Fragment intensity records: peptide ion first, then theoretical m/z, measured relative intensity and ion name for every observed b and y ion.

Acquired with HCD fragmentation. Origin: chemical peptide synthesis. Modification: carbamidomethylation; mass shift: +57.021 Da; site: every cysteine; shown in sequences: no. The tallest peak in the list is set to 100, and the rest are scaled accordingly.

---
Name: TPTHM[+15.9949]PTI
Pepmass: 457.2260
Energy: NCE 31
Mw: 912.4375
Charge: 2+
peaks:
- [132.102, 65, "y_1"]
- [199.108, 77, "b_2"]
- [233.150, 38, "y_2"]
- [292.628, 52, "b_5++"]
- [300.155, 22, "b_3"]
- [330.202, 52, "y_3"]
- [341.155, 61, "b_6++"]
- [391.679, 35, "b_7++"]
- [406.702, 56, "y_7++"]
- [437.214, 46, "b_4"]
- [477.238, 18, "y_4"]
- [584.250, 100, "b_5"]
- [681.302, 18, "b_6"]
- [715.344, 19, "y_6"]
- [782.350, 27, "b_7"]
- [812.397, 18, "y_7"]

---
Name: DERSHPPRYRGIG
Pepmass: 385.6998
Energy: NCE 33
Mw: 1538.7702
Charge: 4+
peaks:
- [305.843, 11, "y_8+++"]
- [313.138, 4, "b_5++"]
- [361.209, 1, "y_6++"]
- [401.178, 4, "b_3"]
- [409.735, 30, "y_7++"]
- [432.574, 3, "y_11+++"]
- [458.262, 100, "y_8++"]
- [475.588, 5, "y_12+++"]
- [488.210, 5, "b_4"]
- [526.791, 2, "y_9++"]
- [565.309, 1, "y_5"]
- [570.307, 1, "y_10++"]
- [625.269, 5, "b_5"]

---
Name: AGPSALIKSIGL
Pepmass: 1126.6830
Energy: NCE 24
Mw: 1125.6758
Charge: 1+
peaks:
- [384.188, 2, "b_5"]
- [497.272, 20, "b_6"]
- [517.334, 31, "y_5"]
- [610.356, 43, "b_7"]
- [630.419, 11, "y_6"]
- [738.451, 30, "b_8"]
- [743.503, 2, "y_7"]
- [814.540, 2, "y_8"]
- [825.483, 38, "b_9"]
- [938.567, 100, "b_10"]
- [995.588, 31, "b_11"]
- [998.624, 5, "y_10"]

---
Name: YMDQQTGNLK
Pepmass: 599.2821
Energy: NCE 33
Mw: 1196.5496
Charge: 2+
peaks:
- [147.113, 16, "y_1"]
- [260.197, 11, "y_2"]
- [295.111, 18, "b_2"]
- [374.240, 9, "y_3"]
- [410.138, 12, "b_3"]
- [431.261, 22, "y_4"]
- [532.309, 44, "y_5"]
- [660.367, 22, "y_6"]
- [788.426, 18, "y_7"]
- [903.453, 100, "y_8"]
- [1034.494, 28, "y_9"]

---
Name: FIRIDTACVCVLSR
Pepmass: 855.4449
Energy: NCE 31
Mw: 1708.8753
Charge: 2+
peaks:
- [175.119, 37, "y_1"]
- [261.160, 15, "b_2"]
- [262.151, 9, "y_2"]
- [375.235, 9, "y_3"]
- [417.261, 31, "b_3"]
- [474.303, 5, "y_4"]
- [489.247, 4, "b_8++"]
- [530.345, 5, "b_4"]
- [538.781, 6, "b_9++"]
- [618.797, 9, "b_10++"]
- [634.334, 9, "y_5"]
- [645.372, 100, "b_5"]
- [668.331, 6, "b_11++"]
- [725.369, 12, "y_12++"]
- [733.403, 7, "y_6"]
- [746.420, 4, "b_6"]
- [781.911, 3, "y_13++"]
- [817.457, 11, "b_7"]
- [893.433, 14, "y_7"]
- [964.470, 17, "y_8"]
- [977.487, 9, "b_8"]
- [1065.518, 97, "y_9"]
- [1076.556, 17, "b_9"]
- [1180.545, 30, "y_10"]
- [1236.586, 9, "b_10"]
- [1293.629, 37, "y_11"]
- [1335.655, 14, "b_11"]
- [1448.739, 7, "b_12"]
- [1449.730, 5, "y_12"]
- [1535.771, 11, "b_13"]

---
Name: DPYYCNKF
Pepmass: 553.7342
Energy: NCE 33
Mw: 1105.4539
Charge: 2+
peaks:
- [166.086, 41, "y_1"]
- [213.087, 100, "b_2"]
- [294.181, 37, "y_2"]
- [366.163, 2, "y_5++"]
- [376.150, 58, "b_3"]
- [408.224, 31, "y_3"]
- [447.694, 5, "y_6++"]
- [496.221, 49, "y_7++"]
- [539.214, 10, "b_4"]
- [568.255, 61, "y_4"]
- [699.244, 5, "b_5"]
- [731.318, 72, "y_5"]
- [813.287, 1, "b_6"]
- [894.381, 34, "y_6"]
- [991.434, 2, "y_7"]